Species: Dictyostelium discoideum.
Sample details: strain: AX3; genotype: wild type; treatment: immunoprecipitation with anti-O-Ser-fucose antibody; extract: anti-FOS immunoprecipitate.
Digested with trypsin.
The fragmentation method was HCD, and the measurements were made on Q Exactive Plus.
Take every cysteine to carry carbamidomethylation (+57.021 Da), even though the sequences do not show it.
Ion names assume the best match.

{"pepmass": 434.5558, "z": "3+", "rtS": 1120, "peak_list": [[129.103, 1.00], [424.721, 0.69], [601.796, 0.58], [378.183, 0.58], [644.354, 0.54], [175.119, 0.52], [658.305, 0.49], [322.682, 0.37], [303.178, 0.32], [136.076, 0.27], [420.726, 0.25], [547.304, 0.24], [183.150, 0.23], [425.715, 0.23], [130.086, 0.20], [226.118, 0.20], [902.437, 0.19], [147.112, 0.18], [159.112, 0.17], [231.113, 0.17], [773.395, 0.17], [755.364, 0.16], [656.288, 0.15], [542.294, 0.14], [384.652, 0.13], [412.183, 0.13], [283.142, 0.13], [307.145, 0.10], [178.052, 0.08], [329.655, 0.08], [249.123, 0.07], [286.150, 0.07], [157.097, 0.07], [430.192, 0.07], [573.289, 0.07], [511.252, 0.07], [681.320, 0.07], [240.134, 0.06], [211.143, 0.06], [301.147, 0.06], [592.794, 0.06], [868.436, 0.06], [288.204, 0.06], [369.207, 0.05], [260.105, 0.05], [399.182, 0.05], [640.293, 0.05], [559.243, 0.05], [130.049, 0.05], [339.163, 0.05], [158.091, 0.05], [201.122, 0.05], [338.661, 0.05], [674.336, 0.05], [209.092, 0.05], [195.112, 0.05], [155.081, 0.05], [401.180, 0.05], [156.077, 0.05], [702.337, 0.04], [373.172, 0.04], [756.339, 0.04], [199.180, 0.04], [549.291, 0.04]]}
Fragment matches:
m/z 175.119: y1 +R
m/z 303.178: y2 +Q
m/z 547.304: y4 +IM
m/z 644.354: y5 +P
m/z 322.682: y5(2+)
m/z 773.395: y6 +E
m/z 902.437: y7 +E
m/z 573.289: y9(2+) +DK
m/z 601.796: y10(2+) +G
m/z 157.097: b2 +VG
m/z 658.305: b6
m/z 329.655: b6(2+)
m/z 755.364: b7 +P
m/z 378.183: b7(2+)
m/z 868.436: b8 +I
m/z 158.091: y1-NH3
m/z 286.150: y2-NH3
m/z 592.794: y10-H2O(2+)
m/z 511.252: b5-H2O
m/z 640.293: b6-H2O
m/z 425.715: b8-H2O(2+)
m/z 129.103: a2
m/z 183.150: int(PI-CO)
m/z 211.143: int(PI)
m/z 260.105: int(MQ)
m/z 373.172: int(DKE)
m/z 430.192: int(GDKE)
What it could be:
#1 VGDKEEPIMQR: 0.99
Mods: none | Molecular formula: C54H92N16O19S | Monoisotopic mass: 1300.6445 Da | Protein: V-type proton ATPase catalytic subunit A (vatA, P54647) | Protein's organism: Dictyostelium discoideum | Measured neutral mass: 1300.646 Da | Order not shown by the fragments: D3-K4